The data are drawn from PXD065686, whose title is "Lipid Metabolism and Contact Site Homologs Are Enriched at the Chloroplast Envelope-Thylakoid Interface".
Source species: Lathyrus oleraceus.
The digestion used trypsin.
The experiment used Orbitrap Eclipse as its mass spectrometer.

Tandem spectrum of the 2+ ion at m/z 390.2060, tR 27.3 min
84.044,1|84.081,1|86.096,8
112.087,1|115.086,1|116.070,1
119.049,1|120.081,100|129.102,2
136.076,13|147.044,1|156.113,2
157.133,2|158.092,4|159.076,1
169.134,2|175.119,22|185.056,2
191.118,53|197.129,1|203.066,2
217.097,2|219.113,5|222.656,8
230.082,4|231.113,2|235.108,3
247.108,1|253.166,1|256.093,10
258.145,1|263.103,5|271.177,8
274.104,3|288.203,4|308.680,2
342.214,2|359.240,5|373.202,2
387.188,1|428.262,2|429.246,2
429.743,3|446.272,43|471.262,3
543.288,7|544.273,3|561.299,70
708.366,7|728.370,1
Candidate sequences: {"AFDSALR": "99%"}
Formula: C34H54N10O11; Monoisotopic mass: 778.3974 Da; Error: +0.1 ppm; Cleavages seen: 6 of 6; Stretches of unproven order: none
Matched peaks:
y_1 175.119
y_2 288.203
y_3 359.240
y_4 446.272
y_5 561.299
y_6 708.366
b_2 219.113
y_1-17 158.092
y_2-17 271.177
y_3-17 342.214
y_4-18 428.262
y_4-17 429.246
y_5-18 543.288
y_5-17 544.273
a_2 191.118
SA internal 159.076
DS-18 internal 185.056
DS internal 203.066
FD-28 internal 235.108
DSA-18 internal 256.093
FD internal 263.103
DSA internal 274.104
DSAL internal 387.188
imm L/I 86.096
imm R-17 112.087
imm F 120.081